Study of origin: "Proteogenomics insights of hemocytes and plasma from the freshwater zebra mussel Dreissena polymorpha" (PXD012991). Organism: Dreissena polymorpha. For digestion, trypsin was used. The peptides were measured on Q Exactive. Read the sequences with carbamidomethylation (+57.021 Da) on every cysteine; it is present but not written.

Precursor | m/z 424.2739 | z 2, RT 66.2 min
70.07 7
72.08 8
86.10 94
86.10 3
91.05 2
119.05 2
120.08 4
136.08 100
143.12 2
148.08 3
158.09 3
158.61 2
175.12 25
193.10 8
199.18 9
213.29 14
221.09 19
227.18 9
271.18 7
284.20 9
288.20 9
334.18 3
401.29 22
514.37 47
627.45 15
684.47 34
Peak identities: 175.12 is y1 +R; 288.20 is y2 +L; 401.29 is y3 +I; 514.37 is y4 +L; 627.45 is y5 +I; 684.47 is y6 +G; 221.09 is b2 +YG; 334.18 is b3 +I; 158.09 is y1-17; 271.18 is y2-17; 193.10 is a2; 199.18 is internal-IL-28; 227.18 is internal-IL; 284.20 is internal-GIL; 86.10 is Imm-L/I; 136.08 is Imm-Y
Proposed peptides:
#1 YGILILR - 99%
Mods: none
Theoretical neutral mass: 846.5327 Da
Precursor mass error: +0.6 ppm
Explained intensity: 90%
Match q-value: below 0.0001
Residues whose order the peaks leave open: none